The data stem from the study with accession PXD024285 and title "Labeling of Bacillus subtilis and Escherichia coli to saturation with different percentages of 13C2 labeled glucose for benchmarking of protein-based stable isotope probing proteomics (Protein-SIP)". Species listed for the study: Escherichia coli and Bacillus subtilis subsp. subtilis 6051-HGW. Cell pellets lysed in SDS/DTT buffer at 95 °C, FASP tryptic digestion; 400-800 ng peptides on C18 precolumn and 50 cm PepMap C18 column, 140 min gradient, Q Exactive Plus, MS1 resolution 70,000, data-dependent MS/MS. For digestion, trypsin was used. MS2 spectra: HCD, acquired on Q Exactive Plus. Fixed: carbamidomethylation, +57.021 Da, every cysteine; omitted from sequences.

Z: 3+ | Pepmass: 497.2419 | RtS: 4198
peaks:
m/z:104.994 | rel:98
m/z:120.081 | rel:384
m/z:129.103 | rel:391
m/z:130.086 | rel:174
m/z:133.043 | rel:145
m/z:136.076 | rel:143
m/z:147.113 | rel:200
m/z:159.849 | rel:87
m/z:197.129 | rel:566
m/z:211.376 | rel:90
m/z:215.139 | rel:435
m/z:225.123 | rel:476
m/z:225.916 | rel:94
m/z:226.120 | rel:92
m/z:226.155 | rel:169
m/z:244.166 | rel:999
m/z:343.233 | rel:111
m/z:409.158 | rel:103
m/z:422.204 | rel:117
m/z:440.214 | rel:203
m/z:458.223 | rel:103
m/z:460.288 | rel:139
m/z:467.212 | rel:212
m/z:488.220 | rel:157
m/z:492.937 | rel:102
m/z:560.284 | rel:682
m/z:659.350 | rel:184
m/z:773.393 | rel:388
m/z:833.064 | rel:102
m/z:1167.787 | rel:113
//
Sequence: ELGGTCVNVGCVPK - 99%
Formula: C61H104N18O21S2; Backbone bonds with an ion: 7 of 13; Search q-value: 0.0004; Residues whose order the peaks leave open: E1-T5, C6-V7, G10-C11
Fragment matches:
* 244.166 = y2
* 560.284 = y5
* 197.129 = internal-VP
* 225.123 = b2-H2O
* 215.139 = a2
* 129.103 = y1-H2O
* 773.393 = y7
* 440.214 = b5-H2O
* 147.113 = y1
* 659.350 = y6
* 130.086 = y1-NH3
* 226.155 = y2-H2O
* 133.043 = imm. C(cam)
* 343.233 = y3
* 458.223 = b5